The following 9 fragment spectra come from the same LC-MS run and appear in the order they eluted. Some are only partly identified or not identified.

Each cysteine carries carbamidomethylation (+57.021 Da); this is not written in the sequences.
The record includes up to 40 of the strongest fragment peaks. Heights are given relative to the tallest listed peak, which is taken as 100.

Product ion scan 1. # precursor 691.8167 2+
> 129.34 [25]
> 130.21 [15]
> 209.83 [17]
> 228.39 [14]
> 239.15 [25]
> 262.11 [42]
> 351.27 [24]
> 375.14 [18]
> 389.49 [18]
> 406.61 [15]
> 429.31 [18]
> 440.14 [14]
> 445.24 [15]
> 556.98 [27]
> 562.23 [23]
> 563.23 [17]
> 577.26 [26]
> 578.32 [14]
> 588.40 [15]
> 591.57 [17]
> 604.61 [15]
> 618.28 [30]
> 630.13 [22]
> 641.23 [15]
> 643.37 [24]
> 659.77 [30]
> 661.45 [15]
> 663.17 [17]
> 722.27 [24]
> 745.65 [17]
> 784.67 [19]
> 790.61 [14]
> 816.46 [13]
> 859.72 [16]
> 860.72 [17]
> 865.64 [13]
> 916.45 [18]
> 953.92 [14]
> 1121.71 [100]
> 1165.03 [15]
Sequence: GGM(+15.99)PAYGDKLDDK - moderate, 80%
Matched peaks:
y2 or b3	262.11
y5	618.28
y7	790.61
y10	1121.71

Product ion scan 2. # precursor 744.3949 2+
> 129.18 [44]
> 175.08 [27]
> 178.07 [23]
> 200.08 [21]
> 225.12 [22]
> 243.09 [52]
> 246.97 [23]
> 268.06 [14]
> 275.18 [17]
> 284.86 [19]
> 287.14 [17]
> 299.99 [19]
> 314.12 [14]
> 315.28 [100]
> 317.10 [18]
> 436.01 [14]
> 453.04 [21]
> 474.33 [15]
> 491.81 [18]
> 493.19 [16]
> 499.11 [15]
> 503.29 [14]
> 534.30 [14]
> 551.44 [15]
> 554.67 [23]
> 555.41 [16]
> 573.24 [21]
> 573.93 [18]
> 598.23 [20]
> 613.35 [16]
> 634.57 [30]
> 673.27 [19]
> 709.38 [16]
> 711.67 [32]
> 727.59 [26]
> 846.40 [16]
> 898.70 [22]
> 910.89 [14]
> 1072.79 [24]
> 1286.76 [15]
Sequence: TKGEAGTGNVVEAVR - weak, 60%
Matched peaks:
y1	175.08
b3	287.14
y4	474.33
y5-H2O	555.41
y5	573.24
y11	1072.79

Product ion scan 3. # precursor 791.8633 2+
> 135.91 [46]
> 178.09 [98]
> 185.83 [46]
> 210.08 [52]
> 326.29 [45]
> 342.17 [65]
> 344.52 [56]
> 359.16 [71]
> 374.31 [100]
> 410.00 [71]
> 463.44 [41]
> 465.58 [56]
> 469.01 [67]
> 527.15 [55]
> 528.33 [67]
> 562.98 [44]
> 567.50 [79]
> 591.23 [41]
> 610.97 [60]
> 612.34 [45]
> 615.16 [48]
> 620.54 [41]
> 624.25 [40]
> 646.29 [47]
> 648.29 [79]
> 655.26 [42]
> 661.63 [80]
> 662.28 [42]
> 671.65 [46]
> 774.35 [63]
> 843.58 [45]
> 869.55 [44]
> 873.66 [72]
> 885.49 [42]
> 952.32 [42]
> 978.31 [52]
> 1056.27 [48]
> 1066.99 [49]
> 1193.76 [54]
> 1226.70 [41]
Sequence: QEVCAMM(+15.99)ALNMLR - very weak, 15%; else QEVCAM(+15.99)MALNMLR - very weak, 10%; else QEVCAMMALNM(+15.99)LR - very weak, 5%
The fragments leave the site open.
Matched peaks (top candidate):
y6++	359.16
y5	646.29
y10	1226.70

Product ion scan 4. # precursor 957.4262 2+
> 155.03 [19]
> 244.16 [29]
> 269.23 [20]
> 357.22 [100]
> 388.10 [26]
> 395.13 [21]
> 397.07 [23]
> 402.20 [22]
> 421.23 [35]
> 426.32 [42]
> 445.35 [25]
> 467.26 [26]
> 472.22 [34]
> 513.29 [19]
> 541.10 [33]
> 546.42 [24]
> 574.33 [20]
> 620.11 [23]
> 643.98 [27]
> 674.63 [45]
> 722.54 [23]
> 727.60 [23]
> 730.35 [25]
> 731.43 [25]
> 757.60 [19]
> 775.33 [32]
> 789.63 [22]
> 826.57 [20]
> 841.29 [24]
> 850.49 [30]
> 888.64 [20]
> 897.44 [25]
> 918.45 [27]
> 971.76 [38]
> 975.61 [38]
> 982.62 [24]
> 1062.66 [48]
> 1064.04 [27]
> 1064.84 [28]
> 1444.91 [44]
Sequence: unidentified

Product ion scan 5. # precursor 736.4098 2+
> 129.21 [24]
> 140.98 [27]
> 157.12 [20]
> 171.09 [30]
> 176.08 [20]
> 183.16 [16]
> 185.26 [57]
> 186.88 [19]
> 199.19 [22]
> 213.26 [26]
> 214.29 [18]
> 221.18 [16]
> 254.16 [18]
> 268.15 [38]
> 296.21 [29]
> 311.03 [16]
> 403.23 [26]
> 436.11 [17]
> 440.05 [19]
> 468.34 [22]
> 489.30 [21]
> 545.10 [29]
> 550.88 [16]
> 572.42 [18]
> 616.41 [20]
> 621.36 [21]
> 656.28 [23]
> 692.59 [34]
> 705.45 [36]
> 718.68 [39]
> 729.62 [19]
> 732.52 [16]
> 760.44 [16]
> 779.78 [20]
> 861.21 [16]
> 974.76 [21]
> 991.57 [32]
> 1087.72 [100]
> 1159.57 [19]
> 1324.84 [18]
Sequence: VITAPDGITGLTSAR - weak, 60%
Matched peaks:
y1-H2O	157.12
a2	185.26
b2	213.26
b3-H2O	296.21
y7	705.45
y11	1087.72

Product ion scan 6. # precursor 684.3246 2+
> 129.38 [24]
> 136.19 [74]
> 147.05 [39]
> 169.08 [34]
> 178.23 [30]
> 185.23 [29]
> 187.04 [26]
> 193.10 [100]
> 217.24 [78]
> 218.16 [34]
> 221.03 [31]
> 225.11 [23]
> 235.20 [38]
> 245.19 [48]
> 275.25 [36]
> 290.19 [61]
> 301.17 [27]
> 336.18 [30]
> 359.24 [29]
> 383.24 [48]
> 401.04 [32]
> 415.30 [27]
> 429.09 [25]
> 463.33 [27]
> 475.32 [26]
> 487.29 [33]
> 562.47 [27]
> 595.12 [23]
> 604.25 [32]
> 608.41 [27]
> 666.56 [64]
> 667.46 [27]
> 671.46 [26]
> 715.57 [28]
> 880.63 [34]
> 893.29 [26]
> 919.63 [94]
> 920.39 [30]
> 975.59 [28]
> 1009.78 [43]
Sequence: QMNIDYAGWAAK - very weak, 30%
Matched peaks:
imm Y	136.19
y1	147.05
y4	475.32
b4	487.29
b8	893.29

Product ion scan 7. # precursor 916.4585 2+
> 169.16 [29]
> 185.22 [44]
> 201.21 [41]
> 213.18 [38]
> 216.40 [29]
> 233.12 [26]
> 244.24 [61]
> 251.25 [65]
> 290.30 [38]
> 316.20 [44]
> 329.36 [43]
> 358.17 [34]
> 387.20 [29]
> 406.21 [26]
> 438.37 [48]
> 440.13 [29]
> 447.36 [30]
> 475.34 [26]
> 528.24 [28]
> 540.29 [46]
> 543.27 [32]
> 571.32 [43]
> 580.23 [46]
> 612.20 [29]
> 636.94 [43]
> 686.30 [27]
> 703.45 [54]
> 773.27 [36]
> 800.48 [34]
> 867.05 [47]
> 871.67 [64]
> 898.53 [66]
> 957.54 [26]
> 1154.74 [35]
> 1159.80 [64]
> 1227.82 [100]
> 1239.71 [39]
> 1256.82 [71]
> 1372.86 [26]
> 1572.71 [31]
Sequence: no confident match

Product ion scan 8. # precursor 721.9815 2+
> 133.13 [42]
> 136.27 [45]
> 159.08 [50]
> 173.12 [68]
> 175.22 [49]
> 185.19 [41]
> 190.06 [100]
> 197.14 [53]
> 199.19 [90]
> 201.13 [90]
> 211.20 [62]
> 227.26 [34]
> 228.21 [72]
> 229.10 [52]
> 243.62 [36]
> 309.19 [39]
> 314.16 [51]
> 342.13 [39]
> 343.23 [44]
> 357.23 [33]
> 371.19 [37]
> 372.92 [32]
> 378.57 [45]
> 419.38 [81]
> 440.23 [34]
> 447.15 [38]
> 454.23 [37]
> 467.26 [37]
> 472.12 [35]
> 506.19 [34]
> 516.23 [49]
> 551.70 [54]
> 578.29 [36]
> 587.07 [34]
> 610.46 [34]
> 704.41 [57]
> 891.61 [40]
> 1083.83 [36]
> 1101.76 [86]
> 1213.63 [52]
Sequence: not identified

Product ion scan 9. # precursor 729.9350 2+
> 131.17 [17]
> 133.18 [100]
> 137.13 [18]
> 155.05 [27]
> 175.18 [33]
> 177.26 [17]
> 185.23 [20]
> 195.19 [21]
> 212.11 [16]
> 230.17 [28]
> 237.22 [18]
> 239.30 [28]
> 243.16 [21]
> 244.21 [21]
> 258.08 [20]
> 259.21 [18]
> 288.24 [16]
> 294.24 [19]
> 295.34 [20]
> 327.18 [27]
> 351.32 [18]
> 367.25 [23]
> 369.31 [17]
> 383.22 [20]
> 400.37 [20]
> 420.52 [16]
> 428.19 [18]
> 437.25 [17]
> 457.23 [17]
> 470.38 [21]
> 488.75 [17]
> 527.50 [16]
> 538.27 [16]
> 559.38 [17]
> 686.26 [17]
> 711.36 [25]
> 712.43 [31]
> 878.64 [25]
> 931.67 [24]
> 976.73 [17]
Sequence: not identified

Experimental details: The protease used was trypsin. Fragmentation = HCD. Expect fragment mass errors of up to 0.5 m/z.